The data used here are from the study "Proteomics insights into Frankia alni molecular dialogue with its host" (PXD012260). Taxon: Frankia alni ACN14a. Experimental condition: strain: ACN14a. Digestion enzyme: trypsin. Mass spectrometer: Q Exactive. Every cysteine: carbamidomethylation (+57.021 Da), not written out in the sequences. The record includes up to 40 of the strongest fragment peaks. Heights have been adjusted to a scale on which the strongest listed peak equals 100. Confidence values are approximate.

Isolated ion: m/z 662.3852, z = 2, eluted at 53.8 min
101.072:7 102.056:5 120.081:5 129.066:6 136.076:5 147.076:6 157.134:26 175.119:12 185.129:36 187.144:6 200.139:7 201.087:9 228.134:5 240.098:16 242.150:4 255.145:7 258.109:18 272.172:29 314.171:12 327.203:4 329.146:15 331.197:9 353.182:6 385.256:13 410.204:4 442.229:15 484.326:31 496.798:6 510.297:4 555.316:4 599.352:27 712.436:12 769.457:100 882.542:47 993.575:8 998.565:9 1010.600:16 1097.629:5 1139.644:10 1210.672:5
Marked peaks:
mz,ion
101.072,immonium Q
102.056,immonium E
157.134,a2
175.119,y1
185.129,b2
201.087,int(AE)
240.098,int(EQ-H2O)
242.150,int(QL)
255.145,y2-NH3
258.109,int(EQ)
272.172,y2
314.171,b3
329.146,int(AEQ)
385.256,y3
442.229,b4
484.326,y4
496.798,y9-H2O++
555.316,b5
599.352,y5
712.436,y6
769.457,y7
882.542,y8
993.575,y9-NH3
1010.600,y9
1139.644,y10
1210.672,y11
Plausible peptides:
* LAEQLGLDVLPR: 99%
Theoretical neutral mass: 1322.7558 Da
Matched intensity: 86%
Bond coverage: 11 of 11
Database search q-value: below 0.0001
Protein match: Dehydrogenase (FRAAL0440, Q0RTI3)
Protein positions: 511-522
Order not shown by the fragments: none